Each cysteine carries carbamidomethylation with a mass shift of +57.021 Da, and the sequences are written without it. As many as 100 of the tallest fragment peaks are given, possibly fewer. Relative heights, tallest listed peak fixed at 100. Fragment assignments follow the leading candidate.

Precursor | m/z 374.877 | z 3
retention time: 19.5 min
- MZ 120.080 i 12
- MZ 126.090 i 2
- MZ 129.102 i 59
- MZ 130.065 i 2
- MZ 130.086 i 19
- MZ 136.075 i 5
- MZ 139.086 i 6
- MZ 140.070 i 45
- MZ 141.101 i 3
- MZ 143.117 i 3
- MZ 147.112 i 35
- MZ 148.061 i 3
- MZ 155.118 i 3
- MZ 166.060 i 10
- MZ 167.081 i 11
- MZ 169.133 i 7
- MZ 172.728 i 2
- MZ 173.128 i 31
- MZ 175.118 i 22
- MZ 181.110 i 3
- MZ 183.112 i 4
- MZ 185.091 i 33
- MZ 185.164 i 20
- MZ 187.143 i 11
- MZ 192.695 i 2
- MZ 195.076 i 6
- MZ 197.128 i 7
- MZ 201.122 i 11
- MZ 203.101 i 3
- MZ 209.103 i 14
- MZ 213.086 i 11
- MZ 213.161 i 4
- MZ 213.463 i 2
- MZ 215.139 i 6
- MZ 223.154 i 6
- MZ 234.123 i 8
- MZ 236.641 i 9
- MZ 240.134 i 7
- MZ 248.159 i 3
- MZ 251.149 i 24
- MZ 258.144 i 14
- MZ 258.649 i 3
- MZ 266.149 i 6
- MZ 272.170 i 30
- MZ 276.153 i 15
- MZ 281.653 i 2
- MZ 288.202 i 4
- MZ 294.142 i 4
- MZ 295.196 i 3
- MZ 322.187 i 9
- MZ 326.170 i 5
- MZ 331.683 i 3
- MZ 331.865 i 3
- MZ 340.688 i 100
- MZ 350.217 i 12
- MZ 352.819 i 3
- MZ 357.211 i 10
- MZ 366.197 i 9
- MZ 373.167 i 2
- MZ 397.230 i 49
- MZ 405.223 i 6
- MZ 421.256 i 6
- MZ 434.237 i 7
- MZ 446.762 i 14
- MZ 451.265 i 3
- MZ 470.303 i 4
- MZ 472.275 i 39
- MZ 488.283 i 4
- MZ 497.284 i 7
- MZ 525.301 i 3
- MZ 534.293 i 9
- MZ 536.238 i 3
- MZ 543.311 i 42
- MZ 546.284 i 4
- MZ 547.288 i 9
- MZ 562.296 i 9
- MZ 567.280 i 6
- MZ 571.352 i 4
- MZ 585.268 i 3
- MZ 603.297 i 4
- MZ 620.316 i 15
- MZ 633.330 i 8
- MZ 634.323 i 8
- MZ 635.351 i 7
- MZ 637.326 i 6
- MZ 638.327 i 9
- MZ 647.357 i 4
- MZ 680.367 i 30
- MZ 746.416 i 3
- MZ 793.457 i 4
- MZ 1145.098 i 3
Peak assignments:
129.102: y1-H2O
130.086: y1-NH3
147.112: y1
169.133: internal PV-CO
173.128: internal TV-CO
183.112: internal TV-H2O
185.164: internal VI-CO
197.128: internal PV
201.122: internal TV
203.101: a2
209.103: internal HA
213.086: b2-H2O
213.161: internal VI
223.154: internal IH-CO
236.641: y4^2+
251.149: internal IH
258.144: y2-H2O
276.153: y2
281.653: b5-H2O^2+
322.187: internal IHA
326.170: internal PVE
331.683: y6-H2O^2+
340.688: y6^2+
350.217: internal VIH
357.211: y3-H2O
397.230: y7^2+
405.223: internal HAPV
421.256: internal VIHA
446.762: y8^2+
451.265: internal TVIH
472.275: y4
488.283: y9-H2O^2+
497.284: y9^2+
525.301: y5-H2O
543.311: y5
562.296: b5-H2O
633.330: b6-H2O
680.367: y6
793.457: y7
Proposed peptides:
  ETVIHAPVEK (confidence 99%)
Theoretical neutral mass: 1121.6081 Da; Matched intensity: 63%; Bonds covered: 8 of 9; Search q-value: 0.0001; Organism: Caenorhabditis elegans; Measured neutral mass: 1121.609 Da; Order not fixed by the main ion series: P7-V8

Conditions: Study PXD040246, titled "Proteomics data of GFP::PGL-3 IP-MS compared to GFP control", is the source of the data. The sample was taken from Caenorhabditis elegans. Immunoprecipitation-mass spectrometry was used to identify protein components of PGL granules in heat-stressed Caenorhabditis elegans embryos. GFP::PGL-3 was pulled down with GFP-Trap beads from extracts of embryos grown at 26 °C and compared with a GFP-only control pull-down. Embryo extracts incubated with GFP-Trap beads, washed, boiled in SDS buffer, SDS-PAGE and in-gel digestion; nanoLC (C18, 73-min gradient) on Orbitrap Exploris 480 with FAIMS Pro (CV -45/-65), DDA, label-free quantification. Protease: trypsin. Mass spectrometer: Orbitrap Exploris 480. Fragmentation method: HCD.